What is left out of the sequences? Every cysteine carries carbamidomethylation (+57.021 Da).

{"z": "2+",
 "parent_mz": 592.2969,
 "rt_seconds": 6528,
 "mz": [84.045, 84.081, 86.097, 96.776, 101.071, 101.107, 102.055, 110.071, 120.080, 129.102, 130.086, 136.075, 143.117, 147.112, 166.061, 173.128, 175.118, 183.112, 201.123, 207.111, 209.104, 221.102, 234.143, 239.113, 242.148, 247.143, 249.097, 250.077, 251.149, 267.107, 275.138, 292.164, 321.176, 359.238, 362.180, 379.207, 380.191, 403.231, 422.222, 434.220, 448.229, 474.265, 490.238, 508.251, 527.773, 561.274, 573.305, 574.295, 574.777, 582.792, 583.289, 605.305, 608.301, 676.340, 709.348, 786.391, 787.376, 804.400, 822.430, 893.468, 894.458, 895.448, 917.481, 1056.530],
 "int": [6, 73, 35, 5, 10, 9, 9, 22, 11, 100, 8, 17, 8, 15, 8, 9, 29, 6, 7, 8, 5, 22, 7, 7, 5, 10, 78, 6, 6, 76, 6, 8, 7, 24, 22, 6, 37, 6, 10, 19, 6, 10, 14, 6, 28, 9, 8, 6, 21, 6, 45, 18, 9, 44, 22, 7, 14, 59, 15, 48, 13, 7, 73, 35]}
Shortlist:
* EHLQAMDALR (0.99)
Chemical formula: C49H82N16O16S | Matched intensity: 54% | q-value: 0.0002 | Precursor neutral mass: 1182.579 Da
Peak assignments:
84.045  immonium E-H2O
86.097  immonium L/I
101.071  immonium Q
102.055  a1
110.071  immonium H
175.118  y1
239.113  a2
242.148  int(LQ)
249.097  b2-H2O
251.149  int(HL)
267.107  b2
359.238  y3
362.180  b3-H2O
379.207  int(HLQ)
380.191  b3
474.265  y4
490.238  b4-H2O
508.251  b4
527.773  y9(2+)
561.274  b5-H2O
583.289  precursor-H2O(2+)
605.305  y5
676.340  y6
786.391  y7-H2O
787.376  y7-NH3
804.400  y7
917.481  y8

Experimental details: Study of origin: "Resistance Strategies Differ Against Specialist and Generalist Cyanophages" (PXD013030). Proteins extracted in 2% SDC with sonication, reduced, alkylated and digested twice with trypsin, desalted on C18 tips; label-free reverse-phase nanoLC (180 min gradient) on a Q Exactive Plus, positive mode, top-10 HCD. Sample conditions: organism: Synechococcus; treatment: cyanophage infection. The digestion used trypsin. Which fragmentation method? HCD.